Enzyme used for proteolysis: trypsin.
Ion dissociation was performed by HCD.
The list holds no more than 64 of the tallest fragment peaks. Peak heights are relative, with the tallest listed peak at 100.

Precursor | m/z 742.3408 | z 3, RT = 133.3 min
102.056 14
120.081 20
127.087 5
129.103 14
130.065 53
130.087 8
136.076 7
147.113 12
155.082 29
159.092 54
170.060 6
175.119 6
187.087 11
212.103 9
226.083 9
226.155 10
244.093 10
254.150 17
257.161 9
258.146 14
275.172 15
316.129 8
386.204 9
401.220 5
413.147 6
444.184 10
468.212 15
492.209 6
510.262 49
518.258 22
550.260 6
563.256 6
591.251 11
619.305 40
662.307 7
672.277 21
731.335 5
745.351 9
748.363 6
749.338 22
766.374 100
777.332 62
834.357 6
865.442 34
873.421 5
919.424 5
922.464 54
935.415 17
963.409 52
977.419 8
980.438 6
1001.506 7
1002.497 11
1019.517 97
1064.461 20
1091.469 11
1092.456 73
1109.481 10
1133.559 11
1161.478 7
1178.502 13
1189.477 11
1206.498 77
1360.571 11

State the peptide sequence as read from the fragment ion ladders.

The precursor is at m/z 742.3408, its charge is 3+, and its neutral mass is 2224.001 Da.

Take water plus a proton (19.018) as the start and read the y series from the C-terminus:
y1 147.113: +128.095 = K
y2 275.172: +128.059 = Q
y4 518.258: +243.086 = maybe D + Q, or E + N, or G + W; order not shown
y5 619.305: +101.047 = T
y6 766.374: +147.069 = F
y7 865.442: +99.068 = V
y8 922.464: +57.022 = G
y9 1019.517: +97.053 = P
y10 1133.559: +114.042 = N
Step from the last y ion to MH+: 1091.45 = a gap, left open

b series, N-terminal residue first, counted from a proton (1.007):
b(n) 444.184: +443.177 = a gap, left open
b(n) 591.251: +147.067 = F
b(n) 777.332: +186.081 = W
b(n) 963.409: +186.077 = W
b(n) 1092.456: +129.047 = E
b(n) 1206.498: +114.042 = N
b(n) 1360.571: +154.073 = maybe G + P; order not shown

What the steps support is <443.177>FWWENPGVFT<243.086>QK; they leave the rest open.

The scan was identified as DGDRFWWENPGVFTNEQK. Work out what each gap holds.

DGDR accounts for the 443.177 gap (calc. 443.176).
NE accounts for the 243.086 gap (calc. 243.086).
Calculated mass 2223.997 Da; observed 2224.001 Da.

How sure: secure
Assignments: 147.113 [y_1 +K]; 275.172 [y_2 +Q]; 518.258 [y_4 +NE]; 619.305 [y_5 +T]; 766.374 [y_6 +F]; 865.442 [y_7 +V]; 922.464 [y_8 +G]; 1019.517 [y_9 +P]; 510.262 [y_9(2+)]; 1133.559 [y_10 +N]; 444.184 [b_4]; 591.251 [b_5 +F]; 777.332 [b_6 +W]; 963.409 [b_7 +W]; 1092.456 [b_8 +E]; 1206.498 [b_9 +N]; 1360.571 [b_11 +PG]; 129.103 [y_1-H2O]; 130.087 [y_1-NH3]; 257.161 [y_2-H2O]; 258.146 [y_2-NH3]; 386.204 [y_3-H2O]; 748.363 [y_6-H2O]; 1001.506 [y_9-H2O]; 1002.497 [y_9-NH3]; 1189.477 [b_9-NH3]; 672.277 [b_11-NH3(2+)]; 563.256 [a_5]; 749.338 [a_6]; 935.415 [a_7]; 1064.461 [a_8]; 1178.502 [a_9]; 127.087 [int(PG-CO)]; 155.082 [int(PG)]; 212.103 [int(NP)]; 226.083 [int(EN-H2O)]; 244.093 [int(EN)]; 254.150 [int(PGV)]; 316.129 [int(WE)]; 401.220 [int(PGVF)]; 492.209 [int(FTNE)]; 102.056 [Imm-E]; 120.081 [Imm-F]; 159.092 [Imm-W]